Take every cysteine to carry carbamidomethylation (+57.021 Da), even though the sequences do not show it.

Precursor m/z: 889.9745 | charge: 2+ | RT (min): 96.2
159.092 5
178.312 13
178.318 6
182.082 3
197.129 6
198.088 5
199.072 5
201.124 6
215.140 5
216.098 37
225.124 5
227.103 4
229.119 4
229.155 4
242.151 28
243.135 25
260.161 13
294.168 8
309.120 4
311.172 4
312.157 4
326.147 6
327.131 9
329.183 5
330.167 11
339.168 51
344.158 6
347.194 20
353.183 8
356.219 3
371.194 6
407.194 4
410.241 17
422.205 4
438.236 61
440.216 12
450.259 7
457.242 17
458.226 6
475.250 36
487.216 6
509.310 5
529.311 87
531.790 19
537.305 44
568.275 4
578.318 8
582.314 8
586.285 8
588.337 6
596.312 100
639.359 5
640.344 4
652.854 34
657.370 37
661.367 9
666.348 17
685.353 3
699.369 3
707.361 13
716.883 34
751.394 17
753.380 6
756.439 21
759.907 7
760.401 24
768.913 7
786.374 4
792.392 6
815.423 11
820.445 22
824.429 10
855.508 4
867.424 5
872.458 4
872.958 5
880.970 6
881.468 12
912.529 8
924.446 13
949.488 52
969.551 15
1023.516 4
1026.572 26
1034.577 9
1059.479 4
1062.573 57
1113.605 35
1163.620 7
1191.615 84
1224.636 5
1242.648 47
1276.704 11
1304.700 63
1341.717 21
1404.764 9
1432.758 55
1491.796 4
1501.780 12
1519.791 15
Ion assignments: y2 260.16 | y3 347.19 | y4 475.25 | y5 588.34 | b2 294.17 | b4 450.26 | b5 578.32 | b6 707.36 | b7 820.45 | b8 949.49 | b9 1062.57 | b9²⁺ 531.79 | b10 1191.62 | b10²⁺ 596.31 | b11 1304.70 | b11²⁺ 652.85 | b12 1432.76 | b12²⁺ 716.88 | b13 1519.79 | b13²⁺ 760.40 | b14²⁺ 824.43 | y2-H2O 242.15 | y2-NH3 243.14 | y3-H2O 329.18 | y3-NH3 330.17 | y4-H2O 457.24 | y4-NH3 458.23 | y6-H2O 699.37 | b13-H2O 1501.78 | b13-H2O²⁺ 751.39 | b14-H2O²⁺ 815.42 | a9 1034.58 | a10 1163.62 | a11 1276.70 | a12 1404.76 | a13 1491.80 | p-H2O²⁺ 880.97 | p-NH3²⁺ 881.47 | internal QS-H2O 198.09 | internal QS 216.10 | internal QSQ-H2O 326.15 | internal QSQ 344.16 | internal QEL-H2O 353.18 | internal LEI 356.22 | internal QEL 371.19
Proposed sequence: RHGVQELEIELQSQL
Match confidence: very high
Modifications: none | Calculated monoisotopic mass: 1777.9323 Da | Cleavages seen: 12 of 14 | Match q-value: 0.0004 | Residues the ladder does not order: R1-H2, G3-V4

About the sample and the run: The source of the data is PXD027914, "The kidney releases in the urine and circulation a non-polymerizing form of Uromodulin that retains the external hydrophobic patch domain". Origin (species): Homo sapiens. Sample conditions: method: Orbitrap Fusion Lumos, chymotrypsin digest, EThcD. The proteins had been digested by chymotrypsin. Method used for fragmentation: HCD.